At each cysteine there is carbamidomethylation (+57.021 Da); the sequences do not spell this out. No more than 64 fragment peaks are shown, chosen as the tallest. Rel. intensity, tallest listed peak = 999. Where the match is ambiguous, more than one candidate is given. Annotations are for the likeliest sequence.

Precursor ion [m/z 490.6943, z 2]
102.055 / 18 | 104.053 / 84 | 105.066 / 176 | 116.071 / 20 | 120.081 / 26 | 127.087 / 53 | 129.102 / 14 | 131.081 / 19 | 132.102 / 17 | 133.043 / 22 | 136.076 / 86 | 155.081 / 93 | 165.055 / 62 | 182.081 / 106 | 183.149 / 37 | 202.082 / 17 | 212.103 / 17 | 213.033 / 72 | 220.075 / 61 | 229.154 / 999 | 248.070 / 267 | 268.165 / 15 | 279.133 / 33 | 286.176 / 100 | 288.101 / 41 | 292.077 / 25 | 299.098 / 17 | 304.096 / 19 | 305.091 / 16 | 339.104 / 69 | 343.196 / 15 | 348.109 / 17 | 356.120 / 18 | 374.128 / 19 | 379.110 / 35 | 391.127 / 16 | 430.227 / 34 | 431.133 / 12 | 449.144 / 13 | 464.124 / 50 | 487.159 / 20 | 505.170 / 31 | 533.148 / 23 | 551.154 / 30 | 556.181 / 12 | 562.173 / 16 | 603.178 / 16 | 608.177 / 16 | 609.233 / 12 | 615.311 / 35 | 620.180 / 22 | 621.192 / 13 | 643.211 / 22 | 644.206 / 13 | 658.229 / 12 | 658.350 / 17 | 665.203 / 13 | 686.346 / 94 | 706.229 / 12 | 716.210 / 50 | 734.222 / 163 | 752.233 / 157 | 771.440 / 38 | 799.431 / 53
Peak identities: 132.102 = y1 +L | 229.154 = y2 +P | 286.176 = y3 +G | 343.196 = y4 +G | 430.227 = y5 +S | 248.070 = b2 +SC | 379.110 = b3 +M | 551.154 = b5 +GD | 752.233 = b8 +SGG | 268.165 = y3-H2O | 533.148 = b5-H2O | 620.180 = b6-H2O | 734.222 = b8-H2O | 220.075 = a2 | 127.087 = GP-CO internal | 155.081 = GP internal | 202.082 = SGG internal | 212.103 = GGP internal | 292.077 = CM internal | 304.096 = MGD internal | 391.127 = MGDS internal | 464.124 = CMGD internal | 104.053 = imm(M) | 133.043 = imm(C(cam))
Best hit: SCMGDSGGPL
ID confidence: almost certain, 99%
Modifications: only the fixed ones; Chemical formula: C37H61N11O16S2; Precursor mass error: +0.1 ppm; Precursor neutral mass: 979.374 Da; Specificity: one end was not made by the enzyme

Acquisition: Material from Homo sapiens was analysed. Experimental condition: material: prefrontal cortex, sarkosyl-insoluble filament extract; clinical group: FTLD-TDP type C; extract: sarkosyl-insoluble, chymotrypsin digest; fraction: 1. The peptides come from proteins digested with chymotrypsin. Run on Q Exactive Plus, fragmented with HCD.